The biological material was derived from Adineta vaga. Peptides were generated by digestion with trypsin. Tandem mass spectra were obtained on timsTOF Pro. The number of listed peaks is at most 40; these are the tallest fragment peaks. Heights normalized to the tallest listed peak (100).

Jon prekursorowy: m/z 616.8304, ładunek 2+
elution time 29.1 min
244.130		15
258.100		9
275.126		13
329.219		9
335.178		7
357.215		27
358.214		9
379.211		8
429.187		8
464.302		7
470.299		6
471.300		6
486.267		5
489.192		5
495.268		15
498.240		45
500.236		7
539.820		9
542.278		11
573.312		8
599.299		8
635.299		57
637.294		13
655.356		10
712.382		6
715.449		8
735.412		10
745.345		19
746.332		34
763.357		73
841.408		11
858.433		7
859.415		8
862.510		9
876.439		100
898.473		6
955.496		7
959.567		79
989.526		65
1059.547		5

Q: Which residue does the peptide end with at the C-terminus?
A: K (lysine).

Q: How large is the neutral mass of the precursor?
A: A neutral mass of 1231.646 Da follows from (m/z − 1.00728) × 2.

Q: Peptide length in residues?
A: 11 residues in total.

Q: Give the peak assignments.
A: 335.178 [y3] | 498.240 [y4] | 635.299 [y5] | 763.357 [y6] | 876.439 [y7] | 989.526 [y8] | 495.268 [y8++] | 573.312 [y10++] | 244.130 [b3] | 357.215 [b4] | 470.299 [b5] | 735.412 [b7] | 898.473 [b8] | 955.496 [b9] | 746.332 [y6-NH3] | 859.415 [y7-NH3] | 329.219 [a4] | 379.211 [int(LQH)] | 429.187 [int(QHY)] | 489.192 [int(HYGM)] | 542.278 [int(LQHY)]

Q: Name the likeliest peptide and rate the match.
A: SGVLLQHYGMK - 99%

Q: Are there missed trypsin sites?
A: The peptide contains none.

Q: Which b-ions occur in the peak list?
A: b3, b4, b5, b7, b8 and b9.

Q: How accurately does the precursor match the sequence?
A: Expected m/z 616.8264; deviation +6.4 ppm.

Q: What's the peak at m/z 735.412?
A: m/z 735.412 = b7; the first 7 residues (SGVLLQH), charge 1+.